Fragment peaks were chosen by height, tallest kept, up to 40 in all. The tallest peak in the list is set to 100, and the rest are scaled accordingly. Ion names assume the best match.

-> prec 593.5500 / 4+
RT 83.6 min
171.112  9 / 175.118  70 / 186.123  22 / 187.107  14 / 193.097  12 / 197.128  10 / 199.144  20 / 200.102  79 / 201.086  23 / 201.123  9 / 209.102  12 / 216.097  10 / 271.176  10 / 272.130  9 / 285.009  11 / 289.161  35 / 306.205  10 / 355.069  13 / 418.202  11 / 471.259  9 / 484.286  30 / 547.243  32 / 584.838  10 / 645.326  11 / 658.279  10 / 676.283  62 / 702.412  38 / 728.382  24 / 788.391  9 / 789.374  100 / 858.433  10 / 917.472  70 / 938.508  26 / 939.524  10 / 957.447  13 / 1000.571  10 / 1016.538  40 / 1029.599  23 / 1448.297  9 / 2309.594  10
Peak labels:
y1 +R	175.118
y2 +N	289.161
y3 +E	418.202
y4 +E	547.243
y5 +E	676.283
y6 +L	789.374
y7 +K	917.472
y8 +V	1016.538
b3 +GAA	200.102
y2-NH3	272.130
y5-H2O	658.279
internal AV	171.112
internal GK	186.123
internal AE	201.086
Peptide candidates:
1. GAAVDGGKLDVGNAEVKLEEENR isolated at M+1 - possible
2. GAAVDGGKLDVGN[+0.9840]AEVKLEEENR - possible
Protein: B-cell receptor-associated protein 31 (BCAP31, P51572); Protein positions: 160-182; Taxon: Homo sapiens; Neutral mass: 2370.171 Da (M+1 peak)

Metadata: The sample derives from Homo sapiens. Sample details: material: colon mucosa biopsy (sigmoid); clinical group: ulcerative colitis (non-inflamed tissue); method: nanoLC C18, Q Exactive Plus, positive DDA, label-free. Peptides were produced with trypsin as the protease. Peptide fragmentation: HCD.